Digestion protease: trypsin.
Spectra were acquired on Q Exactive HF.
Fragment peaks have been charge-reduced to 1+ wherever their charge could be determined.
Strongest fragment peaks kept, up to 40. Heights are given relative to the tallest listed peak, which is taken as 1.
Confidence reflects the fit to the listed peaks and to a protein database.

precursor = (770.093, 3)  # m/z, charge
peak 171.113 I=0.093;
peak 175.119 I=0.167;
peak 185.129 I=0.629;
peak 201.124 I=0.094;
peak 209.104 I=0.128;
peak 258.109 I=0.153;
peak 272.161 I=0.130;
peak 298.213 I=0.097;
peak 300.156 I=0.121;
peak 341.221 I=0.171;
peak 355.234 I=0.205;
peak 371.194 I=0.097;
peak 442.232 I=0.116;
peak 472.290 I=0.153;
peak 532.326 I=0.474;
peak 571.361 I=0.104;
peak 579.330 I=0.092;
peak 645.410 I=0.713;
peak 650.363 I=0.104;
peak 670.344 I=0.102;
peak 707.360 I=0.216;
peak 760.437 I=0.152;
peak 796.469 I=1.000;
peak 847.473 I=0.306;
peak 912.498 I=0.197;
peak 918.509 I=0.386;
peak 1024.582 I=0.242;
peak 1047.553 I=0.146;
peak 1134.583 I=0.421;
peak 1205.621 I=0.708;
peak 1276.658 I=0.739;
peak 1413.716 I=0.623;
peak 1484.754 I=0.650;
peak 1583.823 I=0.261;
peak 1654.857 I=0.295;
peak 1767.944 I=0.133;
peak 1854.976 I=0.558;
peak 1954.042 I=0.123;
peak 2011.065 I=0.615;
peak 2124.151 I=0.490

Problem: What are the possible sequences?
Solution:
1. AILGVSLAVAHAASEASDLPLFR: secure

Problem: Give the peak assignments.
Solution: 175.119 is y(1); 532.326 is y(4); 645.410 is y(5); 760.437 is y(6); 847.473 is y(7); 918.509 is y(8); 1047.553 is y(9); 1134.583 is y(10); 1205.621 is y(11); 1276.658 is y(12); 1413.716 is y(13); 707.360 is y(13)^2; 1484.754 is y(14); 1583.823 is y(15); 1654.857 is y(16); 1767.944 is y(17); 1854.976 is y(18); 1954.042 is y(19); 2011.065 is y(20); 2124.151 is y(21); 185.129 is b(2); 298.213 is b(3); 355.234 is b(4); 171.113 is LG internal; 201.124 is SL internal; 209.104 is AH internal; 272.161 is SLA internal

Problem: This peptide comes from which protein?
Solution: Enolase (eno2, A0ABY3Z4Z2), residues 110 to 132.

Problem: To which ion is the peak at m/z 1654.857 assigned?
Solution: At m/z 1654.857 the ion is y(16), which denotes the last 16 residues (AVAHAASEASDLPLFR), charge 1+.